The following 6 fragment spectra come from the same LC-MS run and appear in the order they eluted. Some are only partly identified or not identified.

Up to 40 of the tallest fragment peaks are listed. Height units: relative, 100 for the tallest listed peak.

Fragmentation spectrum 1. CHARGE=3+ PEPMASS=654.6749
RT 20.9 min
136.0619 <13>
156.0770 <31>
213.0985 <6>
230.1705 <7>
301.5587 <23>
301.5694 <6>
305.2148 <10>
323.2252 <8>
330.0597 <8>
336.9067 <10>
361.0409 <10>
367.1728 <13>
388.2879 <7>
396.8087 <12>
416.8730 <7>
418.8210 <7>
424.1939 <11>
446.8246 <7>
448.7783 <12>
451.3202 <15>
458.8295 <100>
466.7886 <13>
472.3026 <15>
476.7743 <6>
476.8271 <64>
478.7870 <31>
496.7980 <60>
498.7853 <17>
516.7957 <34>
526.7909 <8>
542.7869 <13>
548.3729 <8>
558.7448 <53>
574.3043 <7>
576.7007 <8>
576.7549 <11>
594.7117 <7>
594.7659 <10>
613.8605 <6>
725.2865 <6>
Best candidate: [TMTpro]-K[TMTpro]HS[Phospho]PGEITGPGGH (0.90)
Elemental formula: C70[13C]14H135N20[15N]4O27P
Cleavages seen: 4 of 12
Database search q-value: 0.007
Protein's organism: Mus musculus
Ion assignments:
  156.0770 y1
  213.0985 y2
  305.2148 intact tag
  367.1728 y4
  424.1939 y5
  472.3026 b3-H3PO4++
  613.8605 b6-H3PO4++

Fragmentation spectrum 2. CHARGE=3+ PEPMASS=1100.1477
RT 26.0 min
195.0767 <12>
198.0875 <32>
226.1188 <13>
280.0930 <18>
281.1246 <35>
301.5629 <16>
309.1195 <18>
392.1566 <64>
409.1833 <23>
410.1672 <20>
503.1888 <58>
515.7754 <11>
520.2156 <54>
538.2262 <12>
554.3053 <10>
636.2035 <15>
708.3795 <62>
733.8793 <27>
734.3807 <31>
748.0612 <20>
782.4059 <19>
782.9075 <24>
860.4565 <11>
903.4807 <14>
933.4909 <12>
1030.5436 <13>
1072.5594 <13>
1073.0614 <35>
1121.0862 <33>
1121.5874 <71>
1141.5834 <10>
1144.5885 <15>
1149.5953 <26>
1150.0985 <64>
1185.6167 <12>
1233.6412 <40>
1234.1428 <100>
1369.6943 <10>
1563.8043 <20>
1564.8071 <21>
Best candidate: [TMTpro]-TYPGHSPSHTPPAS[Phospho]QS[Phospho]Q[Deamidated]EPEYSHRR (0.10); alternatively [TMTpro]-TYPGHSPSHTPPAS[Phospho]Q[Deamidated]S[Phospho]QEPEYSHRR (0.10); alternatively [TMTpro]-TYPGHSPSHTPPAS[Phospho]QSQEPEYS[Phospho]HRR at M+1 (0.05); alternatively [TMTpro]-TYPGHSPSHTPPASQS[Phospho]QEPEYS[Phospho]HRR at M+1 (0.05); alternatively another sequence or form (0.70)
Ion assignments (top candidate):
  733.8793 b11++
  734.3807 b11++ 13C
  782.4059 b12++
  782.9075 b12++ 13C
  1369.6943 b10
  1563.8043 b12
  1564.8071 b12 13C

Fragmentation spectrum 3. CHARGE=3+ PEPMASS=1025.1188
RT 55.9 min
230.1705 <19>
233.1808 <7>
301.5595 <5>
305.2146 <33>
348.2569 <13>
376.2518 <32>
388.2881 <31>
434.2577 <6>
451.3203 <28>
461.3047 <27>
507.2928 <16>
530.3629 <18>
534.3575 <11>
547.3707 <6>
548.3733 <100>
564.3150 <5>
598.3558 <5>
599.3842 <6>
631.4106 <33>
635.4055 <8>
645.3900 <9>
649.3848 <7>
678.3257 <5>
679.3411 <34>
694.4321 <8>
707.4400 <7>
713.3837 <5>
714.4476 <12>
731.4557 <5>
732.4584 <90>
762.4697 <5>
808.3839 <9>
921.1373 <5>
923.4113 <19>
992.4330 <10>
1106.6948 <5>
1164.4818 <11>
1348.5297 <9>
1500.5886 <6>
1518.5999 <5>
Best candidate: [TMTpro]-AMGDEDS[Phospho]GDS[Phospho]DTS[Phospho]PK[TMTpro]PSPK[TMTpro] (0.50); alternatively [TMTpro]-AMGDEDS[Phospho]GDSDT[Phospho]S[Phospho]PK[TMTpro]PSPK[TMTpro] (0.30); alternatively [TMTpro]-AMGDEDS[Phospho]GDS[Phospho]DT[Phospho]SPK[TMTpro]PSPK[TMTpro] (0.10); alternatively [TMTpro]-AMGDEDSGDS[Phospho]DT[Phospho]S[Phospho]PK[TMTpro]PSPK[TMTpro] (0.05)
Positional isomers that this scan does not fully resolve.
Protein's organism: Mus musculus
Ion assignments (top candidate):
  305.2146 intact tag
  348.2569 a1
  376.2518 b1
  451.3203 y1
  507.2928 b2
  530.3629 y2-H2O
  548.3733 y2
  564.3150 b3
  631.4106 y6++
  635.4055 y3
  679.3411 b4
  714.4476 y4-H2O
  732.4584 y4
  808.3839 b5
  923.4113 b6
  992.4330 b7-H3PO4
  1164.4818 b9-H3PO4

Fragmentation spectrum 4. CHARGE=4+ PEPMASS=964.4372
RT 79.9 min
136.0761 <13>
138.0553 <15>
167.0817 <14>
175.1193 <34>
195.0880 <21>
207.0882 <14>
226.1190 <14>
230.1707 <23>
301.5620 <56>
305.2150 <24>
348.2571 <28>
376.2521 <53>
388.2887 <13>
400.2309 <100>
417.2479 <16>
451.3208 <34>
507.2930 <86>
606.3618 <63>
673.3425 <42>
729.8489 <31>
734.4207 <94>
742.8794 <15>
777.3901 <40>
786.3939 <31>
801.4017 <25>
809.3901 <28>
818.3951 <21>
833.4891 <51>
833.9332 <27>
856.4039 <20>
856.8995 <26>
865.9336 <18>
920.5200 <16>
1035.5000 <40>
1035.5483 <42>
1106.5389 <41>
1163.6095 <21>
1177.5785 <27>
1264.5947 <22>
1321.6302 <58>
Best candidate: [TMTpro]-AMVQVSDQTM[Oxidation]HSIPTS[Phospho]PSHGSAAAYQGFS[Phospho]PQR at M+1 (0.40); alternatively [TMTpro]-AMVQVSDQTM[Oxidation]HS[Phospho]IPTSPSHGSAAAYQGFS[Phospho]PQR at M+1 (0.25); alternatively [TMTpro]-AMVQVSDQT[Phospho]M[Oxidation]HSIPTSPSHGSAAAYQGFS[Phospho]PQR at M+1 (0.15); alternatively [TMTpro]-AMVQVSDQTM[Oxidation]HSIPTSPS[Phospho]HGSAAAYQGFS[Phospho]PQR at M+1 (0.10)
Positional isomers that this scan does not fully resolve.
Protein's organism: Mus musculus
Ion assignments (top candidate):
  136.0761 immonium Y
  175.1193 y1
  195.0880 internal HG
  226.1190 internal PQ
  305.2150 intact tag
  348.2571 a1
  376.2521 b1
  400.2309 y3
  507.2930 b2
  606.3618 b3
  673.3425 y6-H3PO4
  729.8489 y14-H3PO4++
  734.4207 b4
  801.4017 y7-H3PO4
  809.3901 b12-H2O++
  818.3951 b12++
  833.4891 b5
  865.9336 b13-H2O++
  920.5200 b6
  1035.5000 y9-H3PO4
  1035.5483 b7
  1106.5389 y10-H3PO4
  1163.6095 b8
  1177.5785 y11-H3PO4
  1321.6302 y13-H3PO4

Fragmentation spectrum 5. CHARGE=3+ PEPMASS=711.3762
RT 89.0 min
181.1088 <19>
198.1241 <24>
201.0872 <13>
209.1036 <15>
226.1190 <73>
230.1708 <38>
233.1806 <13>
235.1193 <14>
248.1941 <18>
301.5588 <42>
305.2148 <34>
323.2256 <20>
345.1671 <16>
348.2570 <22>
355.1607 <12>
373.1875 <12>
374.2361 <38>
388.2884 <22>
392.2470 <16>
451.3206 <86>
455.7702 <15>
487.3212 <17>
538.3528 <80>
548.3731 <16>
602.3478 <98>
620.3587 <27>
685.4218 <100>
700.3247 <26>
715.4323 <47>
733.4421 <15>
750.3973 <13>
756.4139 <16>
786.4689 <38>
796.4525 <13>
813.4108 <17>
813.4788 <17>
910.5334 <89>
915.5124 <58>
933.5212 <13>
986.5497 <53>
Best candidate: [TMTpro]-S[Phospho]LDIAEAHPQFSK[TMTpro] at M+1 (0.65); alternatively another sequence or form (0.35)
Ion assignments:
  181.1088 internal AH-CO
  198.1241 internal PQ-CO
  201.0872 internal AE
  209.1036 internal AH
  226.1190 internal PQ
  235.1193 internal HP
  305.2148 intact tag
  373.1875 internal PQF
  451.3206 y1
  455.7702 y5++
  487.3212 b2-H3PO4
  538.3528 y2
  602.3478 b3-H3PO4
  685.4218 y3
  700.3247 b3
  715.4323 b4-H3PO4
  786.4689 b5-H3PO4
  796.4525 y4-NH3
  813.4108 b4
  813.4788 y4
  910.5334 y5
  915.5124 b6-H3PO4
  986.5497 b7-H3PO4

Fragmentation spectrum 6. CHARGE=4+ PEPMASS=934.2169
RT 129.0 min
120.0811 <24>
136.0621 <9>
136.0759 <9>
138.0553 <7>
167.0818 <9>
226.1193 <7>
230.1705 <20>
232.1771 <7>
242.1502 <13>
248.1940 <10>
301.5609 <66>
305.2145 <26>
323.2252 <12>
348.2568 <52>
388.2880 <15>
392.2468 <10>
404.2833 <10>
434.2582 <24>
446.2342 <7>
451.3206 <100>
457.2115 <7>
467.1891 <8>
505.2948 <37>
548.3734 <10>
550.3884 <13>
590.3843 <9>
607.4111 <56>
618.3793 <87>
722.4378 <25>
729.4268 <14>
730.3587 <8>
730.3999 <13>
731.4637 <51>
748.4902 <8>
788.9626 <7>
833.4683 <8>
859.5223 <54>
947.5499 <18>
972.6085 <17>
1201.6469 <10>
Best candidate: [TMTpro]-EALLQLSS[Phospho]PLHFVNTHFNGAGS[Phospho]PQDGVK[TMTpro] at M+2 (0.40); alternatively [TMTpro]-EALLQLS[Phospho]S[Phospho]PLHFVNTHFN[Deamidated]GAGSPQDGVK[TMTpro] at M+1 (0.25); alternatively [TMTpro]-EALLQLS[Phospho]SPLHFVNTHFNGAGS[Phospho]PQDGVK[TMTpro] at M+2 (0.05); alternatively [TMTpro]-EALLQLS[Phospho]S[Phospho]PLHFVN[Deamidated]THFNGAGSPQDGVK[TMTpro] at M+1 (0.05); alternatively another sequence or form (0.25)
Ion assignments (top candidate):
  120.0811 immonium F
  226.1193 internal PQ
  242.1502 internal LQ
  305.2145 intact tag
  434.2582 b1
  451.3206 y1
  505.2948 b2
  550.3884 y2
  590.3843 a3
  607.4111 y3
  618.3793 b3
  722.4378 y4
  731.4637 b4
  833.4683 y5-NH3
  859.5223 b5
  947.5499 y6
  972.6085 b6
  1201.6469 y10-H3PO4

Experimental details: Organism(s): Mus musculus. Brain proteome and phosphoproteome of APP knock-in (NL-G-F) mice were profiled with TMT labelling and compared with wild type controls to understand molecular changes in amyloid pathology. The sample: material: brain. Proteins were subjected to digestion with trypsin. The instrument in this experiment was Q Exactive HF; ions were fragmented by HCD.